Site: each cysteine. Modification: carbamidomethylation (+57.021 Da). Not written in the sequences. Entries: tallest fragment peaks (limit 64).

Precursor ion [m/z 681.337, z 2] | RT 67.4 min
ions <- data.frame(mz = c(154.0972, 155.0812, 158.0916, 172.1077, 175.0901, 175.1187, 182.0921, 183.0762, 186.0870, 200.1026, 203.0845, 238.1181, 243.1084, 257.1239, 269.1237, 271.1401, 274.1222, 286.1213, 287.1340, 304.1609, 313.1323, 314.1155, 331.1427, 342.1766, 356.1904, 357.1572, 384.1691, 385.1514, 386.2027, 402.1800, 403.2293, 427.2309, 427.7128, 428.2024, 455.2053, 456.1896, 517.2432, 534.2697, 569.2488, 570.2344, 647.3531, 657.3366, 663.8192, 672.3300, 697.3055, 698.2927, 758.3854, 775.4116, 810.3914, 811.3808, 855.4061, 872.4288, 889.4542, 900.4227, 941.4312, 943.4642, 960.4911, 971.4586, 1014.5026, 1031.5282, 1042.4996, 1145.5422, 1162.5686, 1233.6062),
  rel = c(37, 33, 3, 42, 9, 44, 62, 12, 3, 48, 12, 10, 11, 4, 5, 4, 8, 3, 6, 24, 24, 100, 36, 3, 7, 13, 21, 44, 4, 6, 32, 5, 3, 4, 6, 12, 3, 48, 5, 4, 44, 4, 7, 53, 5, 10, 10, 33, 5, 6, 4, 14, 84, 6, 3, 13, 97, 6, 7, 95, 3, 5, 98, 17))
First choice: QAMAANQLMVER (99%)
Chemical formula: C55H96N18O18S2
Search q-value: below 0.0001
From protein: Crotonyl-CoA reductase (ccrA, Q5LXF6)
Position in protein: 363-374
Species: Ruegeria pomeroyi
Order not fixed by the main ion series: none
Identified fragments: {"y1": 175.1187, "y2": 304.1609, "y3": 403.2293, "y4": 534.2697, "y5": 647.3531, "y6": 775.4116, "y7": 889.4542, "y8": 960.4911, "y9": 1031.5282, "y10": 1162.5686, "y11": 1233.6062, "b2": 200.1026, "b3": 331.1427, "b4": 402.1800, "y1-NH3": 158.0916, "y2-NH3": 287.1340, "y3-NH3": 386.2027, "y4-NH3": 517.2432, "y6-NH3": 758.3854, "y7-NH3": 872.4288, "y8-NH3": 943.4642, "y9-NH3": 1014.5026, "y10-NH3": 1145.5422, "b2-H2O": 182.0921, "b2-NH3": 183.0762, "b3-H2O": 313.1323, "b3-NH3": 314.1155, "b4-H2O": 384.1691, "b4-NH3": 385.1514, "b5-H2O": 455.2053, "b5-NH3": 456.1896, "b6-H2O": 569.2488, "b6-NH3": 570.2344, "b7-H2O": 697.3055, "b7-NH3": 698.2927, "b8-H2O": 810.3914, "b8-NH3": 811.3808, "b9-H2O": 941.4312, "a2": 172.1077, "precursor-H2O++": 672.3300, "AM-CO internal": 175.0901, "AN internal": 186.0870, "AM internal": 203.0845, "NQ internal": 243.1084, "AAN internal": 257.1239, "AMA internal": 274.1222, "NQL internal": 356.1904, "ANQL internal": 427.2309}

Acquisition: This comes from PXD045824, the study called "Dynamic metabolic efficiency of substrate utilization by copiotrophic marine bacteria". The study's record names Alteromonas macleodii and Ruegeria pomeroyi DSS-3. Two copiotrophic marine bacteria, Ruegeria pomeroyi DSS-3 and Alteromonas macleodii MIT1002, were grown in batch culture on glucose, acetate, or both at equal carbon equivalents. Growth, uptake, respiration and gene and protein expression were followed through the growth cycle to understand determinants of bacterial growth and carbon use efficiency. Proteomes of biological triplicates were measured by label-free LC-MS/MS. Recorded for this sample: strain: DSS-3; material: cells; medium: glucose + acetate. The protein sample was treated with trypsin for digestion. Instrument used: Orbitrap Fusion.